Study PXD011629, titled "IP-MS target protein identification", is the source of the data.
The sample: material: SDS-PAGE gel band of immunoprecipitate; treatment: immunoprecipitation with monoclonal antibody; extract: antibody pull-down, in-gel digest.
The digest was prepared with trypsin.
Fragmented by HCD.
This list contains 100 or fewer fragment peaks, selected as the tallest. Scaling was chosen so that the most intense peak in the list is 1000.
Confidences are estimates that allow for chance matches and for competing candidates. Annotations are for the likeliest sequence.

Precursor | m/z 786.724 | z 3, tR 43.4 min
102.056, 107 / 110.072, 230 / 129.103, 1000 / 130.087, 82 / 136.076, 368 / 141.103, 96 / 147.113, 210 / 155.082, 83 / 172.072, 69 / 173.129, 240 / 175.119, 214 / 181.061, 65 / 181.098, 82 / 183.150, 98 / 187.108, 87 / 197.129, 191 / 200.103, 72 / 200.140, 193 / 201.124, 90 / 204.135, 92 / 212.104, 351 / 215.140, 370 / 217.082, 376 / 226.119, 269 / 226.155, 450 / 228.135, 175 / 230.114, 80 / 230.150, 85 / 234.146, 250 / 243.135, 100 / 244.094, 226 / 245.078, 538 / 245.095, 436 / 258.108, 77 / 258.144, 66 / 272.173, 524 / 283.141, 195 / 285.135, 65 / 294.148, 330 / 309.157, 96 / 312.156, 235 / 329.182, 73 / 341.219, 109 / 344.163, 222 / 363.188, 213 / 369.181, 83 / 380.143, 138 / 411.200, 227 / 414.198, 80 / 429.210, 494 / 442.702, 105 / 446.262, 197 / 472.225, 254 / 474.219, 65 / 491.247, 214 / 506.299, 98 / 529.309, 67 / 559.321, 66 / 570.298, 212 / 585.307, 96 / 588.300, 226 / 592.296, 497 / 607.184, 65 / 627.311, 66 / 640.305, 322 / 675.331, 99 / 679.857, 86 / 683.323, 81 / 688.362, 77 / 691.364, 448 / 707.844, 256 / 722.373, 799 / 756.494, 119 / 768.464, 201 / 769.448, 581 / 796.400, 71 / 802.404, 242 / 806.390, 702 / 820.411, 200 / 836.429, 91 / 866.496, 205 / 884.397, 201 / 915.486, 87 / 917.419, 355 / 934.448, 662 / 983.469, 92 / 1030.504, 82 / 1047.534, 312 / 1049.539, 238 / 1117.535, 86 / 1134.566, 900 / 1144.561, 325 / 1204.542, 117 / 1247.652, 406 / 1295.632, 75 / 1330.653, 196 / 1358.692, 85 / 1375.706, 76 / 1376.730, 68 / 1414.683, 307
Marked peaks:
y1 147.113
y2 234.146
y3 363.188
y4 491.247
y5 592.296
y6 691.364
y7 806.390
y8 934.448
y9 1047.534
y10 1134.566
y11 1247.652
y12 1375.706
y12²⁺ 688.362
b2 172.072
b4 429.210
b6 640.305
b7²⁺ 369.181
b8 884.397
b8²⁺ 442.702
b9 983.469
y1-H2O 129.103
y1-NH3 130.087
y4-NH3 474.219
y8-NH3 917.419
y9-NH3 1030.504
y10-NH3 1117.535
y12-NH3 1358.692
y14-H2O²⁺ 802.404
b3-NH3 283.141
b4-H2O 411.200
a3 272.173
internal PNP 309.157
internal QLS 329.182
internal VQL 341.219
internal PM[Oxidation]V 344.163
internal PM[Oxidation]VQ 472.225
internal PM[Oxidation]VQL 585.307
internal PNPM[Oxidation]VQ 683.323
immonium E 102.056
Matches:
- GNKEPNPM[Oxidation]VQLSIQDVTQESK (99%)
Mods: oxidation on M8; Formula: C98H164N28O37S; Calculated mass: 2357.1533 Da; Share of listed intensity explained: 47%; Bonds covered: 17 of 20; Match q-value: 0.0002; Source protein: Extended synaptotagmin-1 (ESYT1, Q9BSJ8); Position in protein: 495-515; Measured neutral mass: 2357.150 Da